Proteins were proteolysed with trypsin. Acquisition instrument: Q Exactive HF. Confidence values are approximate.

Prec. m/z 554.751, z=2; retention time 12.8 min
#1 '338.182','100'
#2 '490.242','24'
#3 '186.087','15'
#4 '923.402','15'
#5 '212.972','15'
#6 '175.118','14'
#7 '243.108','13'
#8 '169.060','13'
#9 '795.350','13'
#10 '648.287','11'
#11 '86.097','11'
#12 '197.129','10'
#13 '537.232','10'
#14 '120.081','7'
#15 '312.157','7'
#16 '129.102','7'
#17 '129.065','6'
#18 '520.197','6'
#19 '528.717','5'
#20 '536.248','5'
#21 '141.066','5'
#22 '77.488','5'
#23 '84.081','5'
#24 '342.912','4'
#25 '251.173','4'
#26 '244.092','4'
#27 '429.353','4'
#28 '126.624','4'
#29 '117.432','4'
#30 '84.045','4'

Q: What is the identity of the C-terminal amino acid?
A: Arginine (R)

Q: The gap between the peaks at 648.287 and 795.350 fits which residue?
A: The residue mass of phenylalanine (F) is 147.068, which matches the gap of 147.063.

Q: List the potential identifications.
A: GQGAFC[Propionamide]NGQR (99%)

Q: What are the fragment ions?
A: b2 (186.087), y1 (175.118), b3 (243.108), b2-NH3 (169.060), y6 (795.350), y5 (648.287), F immonium (120.081), Q-NH3 immonium (84.045)